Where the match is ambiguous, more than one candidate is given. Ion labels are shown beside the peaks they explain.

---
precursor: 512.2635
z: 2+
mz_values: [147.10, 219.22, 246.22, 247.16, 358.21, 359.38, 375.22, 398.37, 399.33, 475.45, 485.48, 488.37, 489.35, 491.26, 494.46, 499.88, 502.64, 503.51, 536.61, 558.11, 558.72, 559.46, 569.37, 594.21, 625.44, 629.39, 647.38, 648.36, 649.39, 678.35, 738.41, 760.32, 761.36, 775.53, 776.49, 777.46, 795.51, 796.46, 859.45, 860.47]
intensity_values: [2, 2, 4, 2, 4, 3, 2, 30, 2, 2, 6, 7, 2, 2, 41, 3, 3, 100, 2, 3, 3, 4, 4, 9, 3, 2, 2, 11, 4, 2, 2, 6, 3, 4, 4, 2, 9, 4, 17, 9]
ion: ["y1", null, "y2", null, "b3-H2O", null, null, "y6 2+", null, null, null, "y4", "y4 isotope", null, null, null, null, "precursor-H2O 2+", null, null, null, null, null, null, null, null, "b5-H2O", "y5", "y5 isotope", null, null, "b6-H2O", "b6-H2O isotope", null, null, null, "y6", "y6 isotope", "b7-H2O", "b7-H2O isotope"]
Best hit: EVFC(cam)ELVK (confident, 99%)
Modified residues: carbamidomethylation on C4
Matched intensity: 66%
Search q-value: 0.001
Neutral mass: 1022.512 Da

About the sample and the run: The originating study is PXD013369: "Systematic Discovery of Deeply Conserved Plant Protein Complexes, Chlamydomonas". Sampled organism(s): Chlamydomonas reinhardtii. The protease used was trypsin. Fragment masses are of low resolution, good to about 0.5 m/z.